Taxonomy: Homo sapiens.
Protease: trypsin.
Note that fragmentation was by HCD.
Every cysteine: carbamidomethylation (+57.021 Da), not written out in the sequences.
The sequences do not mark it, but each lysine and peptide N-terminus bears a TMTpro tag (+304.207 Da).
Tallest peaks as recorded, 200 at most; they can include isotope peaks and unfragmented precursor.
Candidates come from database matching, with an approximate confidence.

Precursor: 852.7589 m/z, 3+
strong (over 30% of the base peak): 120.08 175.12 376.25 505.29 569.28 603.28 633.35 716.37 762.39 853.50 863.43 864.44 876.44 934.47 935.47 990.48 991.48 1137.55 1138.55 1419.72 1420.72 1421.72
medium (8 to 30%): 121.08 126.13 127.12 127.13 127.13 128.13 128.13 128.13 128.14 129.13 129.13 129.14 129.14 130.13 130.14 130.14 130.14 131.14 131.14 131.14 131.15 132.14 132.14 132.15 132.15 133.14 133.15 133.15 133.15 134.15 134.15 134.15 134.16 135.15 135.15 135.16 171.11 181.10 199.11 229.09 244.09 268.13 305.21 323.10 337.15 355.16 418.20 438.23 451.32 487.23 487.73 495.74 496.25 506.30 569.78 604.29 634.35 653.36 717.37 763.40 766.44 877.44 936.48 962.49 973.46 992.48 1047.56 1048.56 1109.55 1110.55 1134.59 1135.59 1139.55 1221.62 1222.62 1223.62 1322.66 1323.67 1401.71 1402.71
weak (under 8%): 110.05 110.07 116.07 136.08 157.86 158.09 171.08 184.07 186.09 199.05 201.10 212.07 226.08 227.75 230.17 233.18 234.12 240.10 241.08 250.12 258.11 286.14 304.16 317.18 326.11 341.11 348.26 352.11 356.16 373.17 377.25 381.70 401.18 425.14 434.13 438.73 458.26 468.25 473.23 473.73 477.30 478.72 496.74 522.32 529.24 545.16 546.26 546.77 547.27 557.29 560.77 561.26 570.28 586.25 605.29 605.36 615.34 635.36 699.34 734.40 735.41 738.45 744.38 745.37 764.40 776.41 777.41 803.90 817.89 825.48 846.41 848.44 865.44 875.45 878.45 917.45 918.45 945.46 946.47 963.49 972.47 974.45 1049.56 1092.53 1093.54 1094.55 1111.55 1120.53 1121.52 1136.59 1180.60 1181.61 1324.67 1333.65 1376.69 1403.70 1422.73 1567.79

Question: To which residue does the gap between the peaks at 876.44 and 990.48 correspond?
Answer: That is a gap of 114.04, so it matches asparagine (N) (residue mass 114.04).

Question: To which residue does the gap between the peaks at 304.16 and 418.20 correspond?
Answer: The gap equals 114.04 and corresponds to asparagine (N), which has a residue mass of 114.04.

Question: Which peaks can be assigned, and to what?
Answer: immonium F = 120.08; immonium F isotope = 121.08; tag reporter = 126.13; tag reporter = 127.12; tag reporter = 127.13; tag reporter = 127.13; tag reporter = 128.13; tag reporter = 128.13; tag reporter = 128.13; tag reporter = 128.14; tag reporter = 129.13; tag reporter = 129.13; tag reporter = 129.14; tag reporter = 129.14; tag reporter = 130.13; tag reporter = 130.14; tag reporter = 130.14; tag reporter = 130.14; tag reporter = 131.14; tag reporter = 131.14; tag reporter = 131.14; tag reporter = 131.15; tag reporter = 132.14; tag reporter = 132.14; tag reporter = 132.15; tag reporter = 132.15; tag reporter = 133.14; tag reporter = 133.15; tag reporter = 133.15; tag reporter = 133.15; tag reporter = 134.15; tag reporter = 134.15; tag reporter = 134.15; tag reporter = 134.16; tag reporter = 135.15; tag reporter = 135.15; tag reporter = 135.16; y1-17 = 158.09; internal LG = 171.11; y1 = 175.12; internal PT-18 = 181.10; internal GQ = 186.09; internal PT = 199.11; internal NN-28 = 201.10; internal EN-18 = 226.08; internal NN = 229.09; internal EQ-18 = 240.10; internal EN = 244.09; internal EQ = 258.11; internal PTS-18 = 268.13; internal PTS = 286.14; y2 = 304.16; tag ion = 305.21; a1 = 348.26; internal PTSS = 373.17; b1 = 376.25; b1 isotope = 377.25; y3-17 = 401.18; y3 = 418.20; a2 = 477.30; b2 = 505.29; b2 isotope = 506.30; y4-17 = 529.24; y4 = 546.26; internal PTSSIA = 557.29; y5-17 = 586.25; y5 = 603.28; y5 isotope = 604.29; y5 2nd isotope = 605.29; a3 = 605.36; b3-18 = 615.34; b3 = 633.35; b3 isotope = 634.35; b3 2nd isotope = 635.36; y6-17 = 699.34; y6 = 716.37; y6 isotope = 717.37; a4 = 734.40; a4 isotope = 735.41; b4-18 = 744.38; b4-17 = 745.37; b4 = 762.39; b4 isotope = 763.40; b4 2nd isotope = 764.40; y7-17 = 846.41; a5 = 848.44; y7 = 863.43; y7 isotope = 864.44; y7 2nd isotope = 865.44; b5 = 876.44; b5 isotope = 877.44; b5 2nd isotope = 878.45; y8-17 = 917.45; y8-17 isotope = 918.45; y8 = 934.47; y8 isotope = 935.47; y8 2nd isotope = 936.48; a6 = 962.49; a6 isotope = 963.49; b6-18 = 972.47; b6-17 = 973.46; b6-17 isotope = 974.45; b6 = 990.48; b6 isotope = 991.48; b6 2nd isotope = 992.48; y9 = 1047.56; y9 isotope = 1048.56; y9 2nd isotope = 1049.56; a7 = 1109.55; a7 isotope = 1110.55; a7 2nd isotope = 1111.55; b7-17 = 1120.53; b7-17 isotope = 1121.52; y10 = 1134.59; y10 isotope = 1135.59; y10 2nd isotope = 1136.59; b7 = 1137.55; b7 isotope = 1138.55; b7 2nd isotope = 1139.55; y11 = 1221.62; y11 isotope = 1222.62; y11 2nd isotope = 1223.62; y12 = 1322.66; y12 isotope = 1323.67; y12 2nd isotope = 1324.67; y13-18 = 1401.71; y13-18 isotope = 1402.71; y13-18 2nd isotope = 1403.70; y13 = 1419.72; y13 isotope = 1420.72; y13 2nd isotope = 1421.72; y13 3rd isotope = 1422.73

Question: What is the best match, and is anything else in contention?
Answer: AEQENNFPTSSIAFLGQNER (near certain, 99%)

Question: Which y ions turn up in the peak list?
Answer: y1, y2, y3, y4, y5, y6, y7, y8, y9, y10, y11, y12 and y13.

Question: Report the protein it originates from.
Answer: E3 ubiquitin-protein ligase UBR5 (UBR5, O95071), residues 778 to 797.

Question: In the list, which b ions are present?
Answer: b1, b2, b3, b4, b5, b6 and b7.